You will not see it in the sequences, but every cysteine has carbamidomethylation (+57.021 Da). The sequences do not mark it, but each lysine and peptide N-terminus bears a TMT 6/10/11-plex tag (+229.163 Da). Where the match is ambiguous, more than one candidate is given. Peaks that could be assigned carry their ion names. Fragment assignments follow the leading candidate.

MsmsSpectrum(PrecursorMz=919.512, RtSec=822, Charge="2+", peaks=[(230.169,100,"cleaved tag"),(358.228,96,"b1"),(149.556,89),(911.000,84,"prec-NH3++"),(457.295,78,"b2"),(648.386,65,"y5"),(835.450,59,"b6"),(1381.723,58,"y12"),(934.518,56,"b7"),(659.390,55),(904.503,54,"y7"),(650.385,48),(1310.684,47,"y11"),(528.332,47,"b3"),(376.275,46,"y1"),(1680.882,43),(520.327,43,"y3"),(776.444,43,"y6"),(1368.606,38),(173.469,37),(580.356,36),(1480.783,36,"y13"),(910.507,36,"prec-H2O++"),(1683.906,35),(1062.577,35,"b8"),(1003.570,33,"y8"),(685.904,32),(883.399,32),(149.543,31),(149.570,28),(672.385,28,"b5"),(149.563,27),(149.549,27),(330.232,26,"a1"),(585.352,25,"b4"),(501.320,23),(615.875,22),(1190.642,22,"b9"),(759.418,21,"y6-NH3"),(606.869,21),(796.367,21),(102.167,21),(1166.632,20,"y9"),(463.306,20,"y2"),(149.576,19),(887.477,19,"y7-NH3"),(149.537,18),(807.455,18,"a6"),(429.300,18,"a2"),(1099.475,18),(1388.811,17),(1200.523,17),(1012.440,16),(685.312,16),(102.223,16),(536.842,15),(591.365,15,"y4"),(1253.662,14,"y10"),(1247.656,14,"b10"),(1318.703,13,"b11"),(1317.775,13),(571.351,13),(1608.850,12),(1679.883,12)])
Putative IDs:
#1 QVAGSYVQQGAGSK (prob. 99%)
Modifications: only the fixed ones
Molecular formula: C74[13C]8H134N20[15N]2O25
Theoretical neutral mass: 1837.0100 Da
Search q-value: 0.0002
Organism: Chaetomium thermophilum

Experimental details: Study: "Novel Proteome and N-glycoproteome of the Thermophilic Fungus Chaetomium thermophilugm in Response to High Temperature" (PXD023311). Sample organism: Thermochaetoides thermophila. The sample: strain: CGMCC 3.17990; material: mycelium; medium: CCM medium; time: 3 days growth; temperature: 30, 50 and 55 °C mixed in one TMT set; fraction: 10. Digested with trypsin. Run on Q Exactive Plus, fragmented with HCD.